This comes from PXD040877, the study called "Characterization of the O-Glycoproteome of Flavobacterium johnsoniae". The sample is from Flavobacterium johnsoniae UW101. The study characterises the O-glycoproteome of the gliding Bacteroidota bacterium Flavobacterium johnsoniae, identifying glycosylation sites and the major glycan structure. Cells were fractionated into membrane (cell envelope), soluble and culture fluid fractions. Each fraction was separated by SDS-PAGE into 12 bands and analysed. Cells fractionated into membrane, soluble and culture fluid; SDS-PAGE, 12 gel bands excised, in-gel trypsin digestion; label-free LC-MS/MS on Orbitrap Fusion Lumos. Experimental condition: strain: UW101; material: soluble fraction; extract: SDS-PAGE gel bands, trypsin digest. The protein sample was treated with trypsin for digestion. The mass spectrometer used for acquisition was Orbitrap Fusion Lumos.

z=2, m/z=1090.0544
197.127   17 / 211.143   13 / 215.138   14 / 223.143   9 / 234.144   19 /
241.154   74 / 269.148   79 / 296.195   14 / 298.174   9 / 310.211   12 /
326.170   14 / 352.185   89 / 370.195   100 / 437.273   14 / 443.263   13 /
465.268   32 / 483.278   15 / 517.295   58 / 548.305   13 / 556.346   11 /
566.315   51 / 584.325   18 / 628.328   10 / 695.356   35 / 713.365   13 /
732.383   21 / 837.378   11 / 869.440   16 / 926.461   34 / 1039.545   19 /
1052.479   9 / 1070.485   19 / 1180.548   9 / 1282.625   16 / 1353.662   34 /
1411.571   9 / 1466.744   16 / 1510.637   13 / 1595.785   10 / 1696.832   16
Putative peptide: (+26.02)-ELTITEIANEIGHSQPSVSK - 90%
Modifications: an acetaldehyde adduct on the N-terminus
Precursor mass error: -10.4 ppm
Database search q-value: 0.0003
Protein: Transcriptional regulator, MarR family (Fjoh_4320, A5FBT9)
Location: 84-103
Protein's organism: Flavobacterium johnsoniae
Observed mass: 2178.094 Da
Ions assigned: 234.144 is y2, 517.295 is y5, 732.383 is y7, 869.440 is y8, 926.461 is y9, 1039.545 is y10, 1282.625 is y12, 1353.662 is y13, 1466.744 is y14, 1595.785 is y15, 1696.832 is y16, 269.148 is b2, 370.195 is b3, 483.278 is b4, 584.325 is b5, 713.365 is b6, 628.328 is y6-NH3, 352.185 is b3-H2O, 465.268 is b4-H2O, 566.315 is b5-H2O, 695.356 is b6-H2O, 241.154 is a2, 197.127 is int. LT-H2O, 215.138 is int. LT